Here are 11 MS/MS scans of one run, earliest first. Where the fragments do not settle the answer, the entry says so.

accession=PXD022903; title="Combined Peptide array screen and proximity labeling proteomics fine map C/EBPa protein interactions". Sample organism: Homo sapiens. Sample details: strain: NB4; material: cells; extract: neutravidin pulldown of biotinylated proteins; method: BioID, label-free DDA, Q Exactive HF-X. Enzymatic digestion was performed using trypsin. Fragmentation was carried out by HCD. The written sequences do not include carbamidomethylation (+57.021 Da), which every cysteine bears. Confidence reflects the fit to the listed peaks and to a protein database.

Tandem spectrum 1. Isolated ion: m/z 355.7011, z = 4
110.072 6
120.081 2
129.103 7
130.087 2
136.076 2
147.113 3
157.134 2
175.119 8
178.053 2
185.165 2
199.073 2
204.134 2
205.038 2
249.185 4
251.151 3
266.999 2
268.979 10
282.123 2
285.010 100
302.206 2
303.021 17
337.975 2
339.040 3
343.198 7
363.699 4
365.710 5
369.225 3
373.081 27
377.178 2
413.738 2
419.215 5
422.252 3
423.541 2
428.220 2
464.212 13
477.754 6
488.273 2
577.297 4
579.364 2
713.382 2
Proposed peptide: KGRPPGHILSSDR, strong
Theoretical neutral mass: 1418.7742 Da; Matched intensity: 16%; Cleavages seen: 5 of 12; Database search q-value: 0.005; Order taken from the database: K1-H7, S11-D12
Ions assigned: 110.072 is imm H | 175.119 is y1 | 365.710 is b7^2 | 377.178 is y3 | 413.738 is b8-NH3^2 | 422.252 is b8^2 | 464.212 is y4 | 577.297 is y5 | 713.382 is b7-NH3

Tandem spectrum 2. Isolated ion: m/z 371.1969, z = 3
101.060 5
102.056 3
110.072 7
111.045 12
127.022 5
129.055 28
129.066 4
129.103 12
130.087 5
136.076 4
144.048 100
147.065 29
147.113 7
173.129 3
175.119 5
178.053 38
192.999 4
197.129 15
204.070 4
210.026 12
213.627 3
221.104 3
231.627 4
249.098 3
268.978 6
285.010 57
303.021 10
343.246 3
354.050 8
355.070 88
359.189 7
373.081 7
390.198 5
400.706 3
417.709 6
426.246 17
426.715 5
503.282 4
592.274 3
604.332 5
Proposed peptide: QIEHTLNEK, strong
Theoretical neutral mass: 1110.5669 Da; Matched intensity: 10%; Cleavages seen: 4 of 8; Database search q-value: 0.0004; Order taken from the database: Q1-H4, N7-E8
Ions assigned: 102.056 is imm E | 110.072 is imm H | 129.103 is y1-H2O | 130.087 is y1-NH3 | 147.113 is y1 | 390.198 is y3 | 426.715 is y7-H2O^2 | 503.282 is y4 | 592.274 is b5-NH3 | 604.332 is y5

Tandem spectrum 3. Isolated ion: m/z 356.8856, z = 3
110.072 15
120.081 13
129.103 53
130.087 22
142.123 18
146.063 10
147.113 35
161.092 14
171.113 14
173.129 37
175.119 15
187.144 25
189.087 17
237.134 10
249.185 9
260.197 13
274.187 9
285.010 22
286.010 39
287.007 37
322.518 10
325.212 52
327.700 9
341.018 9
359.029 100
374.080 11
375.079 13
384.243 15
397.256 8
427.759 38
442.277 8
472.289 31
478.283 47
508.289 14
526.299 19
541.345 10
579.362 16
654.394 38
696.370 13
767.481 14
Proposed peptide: LTSLKEHIK, very strong
Theoretical neutral mass: 1067.6339 Da; Matched intensity: 41%; Cleavages seen: 8 of 8; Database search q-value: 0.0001; Order taken from the database: none
Ions assigned: 110.072 is imm H | 129.103 is y1-H2O | 130.087 is y1-NH3 | 147.113 is y1 | 187.144 is a2 | 260.197 is y2 | 327.700 is y5^2 | 384.243 is y6^2 | 397.256 is y3 | 427.759 is y7^2 | 478.283 is y8^2 | 508.289 is y4-H2O | 526.299 is y4 | 654.394 is y5 | 767.481 is y6

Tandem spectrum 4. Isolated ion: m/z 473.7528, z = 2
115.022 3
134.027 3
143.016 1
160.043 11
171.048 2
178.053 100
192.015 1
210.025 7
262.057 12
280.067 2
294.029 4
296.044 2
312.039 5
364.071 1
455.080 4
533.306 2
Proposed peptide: GENIGITSR, weak
Ions assigned: 533.306 is y5

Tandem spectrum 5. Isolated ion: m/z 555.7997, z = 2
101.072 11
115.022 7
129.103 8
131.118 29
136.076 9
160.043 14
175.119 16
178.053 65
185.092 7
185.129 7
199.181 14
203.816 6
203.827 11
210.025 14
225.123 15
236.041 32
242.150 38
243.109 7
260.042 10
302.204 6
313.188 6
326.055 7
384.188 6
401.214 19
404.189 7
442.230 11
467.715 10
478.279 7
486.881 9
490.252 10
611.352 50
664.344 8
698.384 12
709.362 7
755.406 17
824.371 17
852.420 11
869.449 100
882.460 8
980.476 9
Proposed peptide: LQNGSPLPER, very strong
Theoretical neutral mass: 1109.5829 Da; Matched intensity: 50%; Cleavages seen: 6 of 9; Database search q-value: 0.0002; Order taken from the database: L1-Q2, P6-L7, P8-E9
Ions assigned: 101.072 is imm Q | 175.119 is y1 | 185.092 is int(SP) | 225.123 is b2-NH3 | 242.150 is b2 | 243.109 is int(QN) | 384.188 is y3-NH3 | 401.214 is y3 | 490.252 is y9-H2O^2 | 611.352 is y5 | 698.384 is y6 | 755.406 is y7 | 852.420 is y8-NH3 | 869.449 is y8 | 980.476 is y9-NH3

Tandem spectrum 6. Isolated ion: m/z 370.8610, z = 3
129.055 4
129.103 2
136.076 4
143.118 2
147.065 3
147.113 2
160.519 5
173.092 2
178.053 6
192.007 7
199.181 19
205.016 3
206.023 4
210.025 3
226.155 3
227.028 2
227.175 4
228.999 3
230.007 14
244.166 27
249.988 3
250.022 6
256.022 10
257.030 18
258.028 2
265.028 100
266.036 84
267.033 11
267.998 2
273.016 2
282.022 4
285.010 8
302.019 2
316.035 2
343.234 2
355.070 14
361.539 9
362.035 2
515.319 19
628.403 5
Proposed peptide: YLLDKDDTK, weak
Ions assigned: 129.103 is y1-H2O | 136.076 is imm Y | 147.113 is y1 | 173.092 is y3-H2O^2

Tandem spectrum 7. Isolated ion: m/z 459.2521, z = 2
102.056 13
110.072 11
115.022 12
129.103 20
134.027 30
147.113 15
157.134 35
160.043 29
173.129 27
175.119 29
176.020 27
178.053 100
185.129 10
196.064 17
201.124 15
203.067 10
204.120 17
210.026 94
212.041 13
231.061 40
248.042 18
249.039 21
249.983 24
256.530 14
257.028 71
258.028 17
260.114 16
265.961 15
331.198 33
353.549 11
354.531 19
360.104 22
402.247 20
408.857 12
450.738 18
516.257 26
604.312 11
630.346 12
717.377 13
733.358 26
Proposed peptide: RFPDLNR, moderate
Ions assigned: 175.119 is y1 | 402.247 is y3 | 450.738 is precursor-NH3^2 | 516.257 is b4

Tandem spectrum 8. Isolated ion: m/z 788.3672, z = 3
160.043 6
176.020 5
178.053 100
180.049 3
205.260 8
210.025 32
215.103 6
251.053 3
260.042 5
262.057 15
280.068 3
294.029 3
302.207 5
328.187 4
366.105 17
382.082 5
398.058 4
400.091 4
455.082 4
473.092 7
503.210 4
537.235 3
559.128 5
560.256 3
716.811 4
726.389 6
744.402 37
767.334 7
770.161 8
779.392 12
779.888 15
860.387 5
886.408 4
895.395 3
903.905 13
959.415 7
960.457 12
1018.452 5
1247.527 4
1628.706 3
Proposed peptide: VDLTQSSVTNASSGNDHLNM(+15.99)EK, strong
Theoretical neutral mass: 2362.0707 Da; Matched intensity: 15%; Cleavages seen: 8 of 21; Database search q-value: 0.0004; Order taken from the database: V1-D2, T4-Q5, S7-V8, N10-A11, S12-L18, N19-K22
Ions assigned: 215.103 is b2 | 328.187 is b3 | 537.235 is y4 | 716.811 is y13^2 | 767.334 is y14^2 | 860.387 is y16^2 | 895.395 is y17-NH3^2 | 903.905 is y17^2 | 959.415 is y18-NH3^2 | 1018.452 is y19^2 | 1247.527 is y11

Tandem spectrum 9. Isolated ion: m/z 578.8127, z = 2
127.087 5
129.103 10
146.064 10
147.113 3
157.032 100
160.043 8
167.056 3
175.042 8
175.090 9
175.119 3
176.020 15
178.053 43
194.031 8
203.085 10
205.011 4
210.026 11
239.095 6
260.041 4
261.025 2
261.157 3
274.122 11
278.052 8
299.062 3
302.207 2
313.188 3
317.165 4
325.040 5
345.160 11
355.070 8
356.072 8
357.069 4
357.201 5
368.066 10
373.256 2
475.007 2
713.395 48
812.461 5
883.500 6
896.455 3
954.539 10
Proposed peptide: AMAAVPQDVVR, very strong
Theoretical neutral mass: 1155.6070 Da; Matched intensity: 29%; Cleavages seen: 6 of 10; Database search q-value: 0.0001; Order taken from the database: A1-M2, P6-D8
Ions assigned: 175.090 is a2 | 175.119 is y1 | 203.085 is b2 | 274.122 is b3 | 317.165 is a4 | 345.160 is b4 | 357.201 is y6^2 | 373.256 is y3 | 713.395 is y6 | 812.461 is y7 | 883.500 is y8 | 954.539 is y9

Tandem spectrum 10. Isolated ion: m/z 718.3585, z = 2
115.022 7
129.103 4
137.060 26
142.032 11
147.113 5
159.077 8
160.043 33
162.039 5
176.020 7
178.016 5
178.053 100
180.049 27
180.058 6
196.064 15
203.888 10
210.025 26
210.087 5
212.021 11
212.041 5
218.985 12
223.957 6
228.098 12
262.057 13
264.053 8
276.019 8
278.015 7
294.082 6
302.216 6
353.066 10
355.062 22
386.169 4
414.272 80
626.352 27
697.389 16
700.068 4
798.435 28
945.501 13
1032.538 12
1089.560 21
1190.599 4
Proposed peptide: ASSTGSFTAPDPGLK, very strong
Theoretical neutral mass: 1434.6991 Da; Matched intensity: 37%; Cleavages seen: 10 of 14; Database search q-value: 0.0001; Order taken from the database: A1-S2, P10-D11, P12-L14
Ions assigned: 129.103 is y1-H2O | 147.113 is y1 | 159.077 is b2 | 228.098 is b3-H2O | 386.169 is b5-H2O | 414.272 is y4 | 626.352 is y6 | 697.389 is y7 | 798.435 is y8 | 945.501 is y9 | 1032.538 is y10 | 1089.560 is y11 | 1190.599 is y12

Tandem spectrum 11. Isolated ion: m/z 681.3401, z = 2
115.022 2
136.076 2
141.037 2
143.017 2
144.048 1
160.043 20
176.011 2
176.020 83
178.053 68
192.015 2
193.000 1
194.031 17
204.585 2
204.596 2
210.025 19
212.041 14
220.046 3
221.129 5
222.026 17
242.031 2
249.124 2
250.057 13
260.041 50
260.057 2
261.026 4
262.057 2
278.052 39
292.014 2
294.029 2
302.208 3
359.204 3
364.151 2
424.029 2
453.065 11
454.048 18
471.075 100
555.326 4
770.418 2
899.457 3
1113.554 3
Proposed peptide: TFDVETNPVPSR, strong
Theoretical neutral mass: 1360.6623 Da; Matched intensity: 4%; Cleavages seen: 6 of 11; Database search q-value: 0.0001; Order taken from the database: T1-F2, T6-N7, P8-V9, P10-R12
Ions assigned: 221.129 is a2 | 249.124 is b2 | 359.204 is y3 | 364.151 is b3 | 555.326 is y5 | 770.418 is y7 | 899.457 is y8 | 1113.554 is y10